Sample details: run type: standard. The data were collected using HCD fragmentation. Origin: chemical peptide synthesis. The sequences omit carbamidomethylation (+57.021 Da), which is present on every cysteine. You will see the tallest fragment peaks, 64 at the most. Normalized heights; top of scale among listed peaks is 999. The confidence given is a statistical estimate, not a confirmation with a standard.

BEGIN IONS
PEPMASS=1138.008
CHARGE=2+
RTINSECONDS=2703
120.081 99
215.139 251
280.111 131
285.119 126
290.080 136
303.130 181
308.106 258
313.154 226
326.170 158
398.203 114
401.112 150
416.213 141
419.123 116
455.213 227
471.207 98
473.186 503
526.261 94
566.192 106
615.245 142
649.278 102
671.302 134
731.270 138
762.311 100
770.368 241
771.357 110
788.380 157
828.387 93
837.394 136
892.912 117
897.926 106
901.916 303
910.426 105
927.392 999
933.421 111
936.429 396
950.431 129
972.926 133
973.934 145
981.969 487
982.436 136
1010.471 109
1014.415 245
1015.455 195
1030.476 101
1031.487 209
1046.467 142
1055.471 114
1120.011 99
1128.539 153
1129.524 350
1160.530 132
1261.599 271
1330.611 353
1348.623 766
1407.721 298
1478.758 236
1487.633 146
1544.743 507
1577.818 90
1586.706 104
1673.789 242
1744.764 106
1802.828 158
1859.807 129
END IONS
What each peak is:
y2 313.154
y3 473.186
y5 731.270
y7 927.392
y8 1014.415
y12 1487.633
y13 1586.706
y15 1744.764
y16 1859.807
b3 303.130
b4 416.213
b8 788.380
b10 1031.487
b11 1160.530
b12 1261.599
b13 1348.623
b15 1544.743
b16 1673.789
b16++ 837.394
b17 1802.828
b17++ 901.916
b19++ 1055.471
b3-H2O 285.119
b4-H2O 398.203
b7-H2O 671.302
b8-H2O 770.368
b8-NH3 771.357
b13-H2O 1330.611
b16-H2O++ 828.387
b17-H2O++ 892.912
b18-H2O++ 972.926
b19-H2O++ 1046.467
int(TI) 215.139
int(CF-CO) 280.111
int(EC) 290.080
int(CF) 308.106
int(PVE) 326.170
int(EEC-H2O) 401.112
int(EEC) 419.123
int(PVEE) 455.213
int(EECF) 566.192
int(PVEEC) 615.245
int(PVEECF) 762.311
F immonium 120.081
Plausible peptides: {"SNTIDGTVKDETSPVEECFF": 0.99}
Mods: only the fixed ones
Molecular formula: C97H147N23O38S
Calculated mass: 2273.9998 Da
Backbone bonds with an ion: 14 of 19